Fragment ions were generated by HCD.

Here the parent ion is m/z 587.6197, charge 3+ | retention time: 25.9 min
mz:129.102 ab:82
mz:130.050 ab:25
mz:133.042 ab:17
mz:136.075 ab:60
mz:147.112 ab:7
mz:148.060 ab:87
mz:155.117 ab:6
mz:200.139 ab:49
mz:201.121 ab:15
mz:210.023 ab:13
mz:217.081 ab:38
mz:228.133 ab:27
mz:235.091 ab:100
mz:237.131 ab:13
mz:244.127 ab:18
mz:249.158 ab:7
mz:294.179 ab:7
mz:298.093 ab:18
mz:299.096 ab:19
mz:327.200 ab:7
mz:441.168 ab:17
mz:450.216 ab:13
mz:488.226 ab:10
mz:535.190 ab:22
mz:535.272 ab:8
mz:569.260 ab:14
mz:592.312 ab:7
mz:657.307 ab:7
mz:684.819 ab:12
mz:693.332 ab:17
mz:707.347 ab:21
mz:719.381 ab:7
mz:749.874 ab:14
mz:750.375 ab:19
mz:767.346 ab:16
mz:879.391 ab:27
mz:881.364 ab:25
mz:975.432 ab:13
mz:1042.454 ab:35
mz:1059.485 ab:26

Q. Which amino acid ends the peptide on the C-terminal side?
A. Glutamate, symbol E.

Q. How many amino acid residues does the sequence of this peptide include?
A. 16 residues long.

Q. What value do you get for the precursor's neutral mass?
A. 1759.837 Da = 3 × (m/z − 1.00728).

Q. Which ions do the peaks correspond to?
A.
148.060: y1+
235.091: y2+
228.133: b2+
327.200: b3+
592.312: b5+
707.347: b6+
879.391: b8+
1042.454: b9+
130.050: y1-H2O+
217.081: y2-H2O+
200.139: a2+
201.121: LS internal
237.131: VH internal
244.127: SGV internal
136.075: Y immonium

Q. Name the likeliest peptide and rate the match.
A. NIVHQDGDYKSGVLSE (0.99)

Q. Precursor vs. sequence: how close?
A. The expected m/z is 587.6198, making the error -0.2 ppm.

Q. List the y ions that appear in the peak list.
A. y1 and y2.

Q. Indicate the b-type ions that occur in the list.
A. b2, b3, b5, b6, b8 and b9.